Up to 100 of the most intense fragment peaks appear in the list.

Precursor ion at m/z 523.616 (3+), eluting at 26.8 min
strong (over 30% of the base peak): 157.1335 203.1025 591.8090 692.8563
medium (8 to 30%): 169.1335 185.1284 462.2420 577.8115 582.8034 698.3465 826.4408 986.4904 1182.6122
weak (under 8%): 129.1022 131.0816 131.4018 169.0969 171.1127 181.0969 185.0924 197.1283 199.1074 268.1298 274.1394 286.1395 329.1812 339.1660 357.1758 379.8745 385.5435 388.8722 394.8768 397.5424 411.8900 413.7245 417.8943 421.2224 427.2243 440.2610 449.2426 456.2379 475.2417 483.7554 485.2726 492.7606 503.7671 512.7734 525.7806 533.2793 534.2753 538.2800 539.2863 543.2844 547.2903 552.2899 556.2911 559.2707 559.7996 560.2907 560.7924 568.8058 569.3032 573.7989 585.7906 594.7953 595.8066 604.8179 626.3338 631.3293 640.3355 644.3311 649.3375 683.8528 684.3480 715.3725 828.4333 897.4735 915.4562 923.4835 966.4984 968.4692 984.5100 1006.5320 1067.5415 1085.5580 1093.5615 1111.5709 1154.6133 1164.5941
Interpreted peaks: 203.1025 (y(2)), 274.1394 (y(3)), 559.2707 (y(6)), 594.7953 (y(11)++), 644.3311 (y(12)++), 692.8563 (y(13)++), 462.2420 (y(13)+++), 185.1284 (b(2)), 185.0924 (y(2)-H2O), 585.7906 (y(11)-H2O++), 683.8528 (y(13)-H2O++), 684.3480 (y(13)-NH3++), 157.1335 (a(2)), 169.0969 (internal AP), 169.1335 (internal PV-CO), 171.1127 (internal PT-CO), 181.0969 (internal PT-H2O), 197.1283 (internal PV), 199.1074 (internal PT), 268.1298 (internal PTS-H2O), 286.1395 (internal PTS), 357.1758 (internal PTSA), 440.2610 (internal PVSR), 543.2844 (internal REEK), 569.3032 (internal PVSRE), 698.3465 (internal PVSREE)
Possible sequences:
1) AIPVSREEKPTSAPS [highly likely, 85%]
Elemental formula: C67H113N19O24 | Calculated monoisotopic mass: 1567.8206 Da | Share of listed intensity explained: 60% | Protein's organism: Homo sapiens | Peptide ends: one end was not made by the enzyme | Stretches of unproven order: A1-I2, S5-K9, P10-S12, P14-S15

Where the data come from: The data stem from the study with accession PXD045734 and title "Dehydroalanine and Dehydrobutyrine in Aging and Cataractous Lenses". Sample: Homo sapiens. Sample details: material: lens fiber cells; extract: urea-insoluble fraction; lens region: outer nucleus. The digestion used trypsin. Instrument and fragmentation method: Q Exactive, HCD.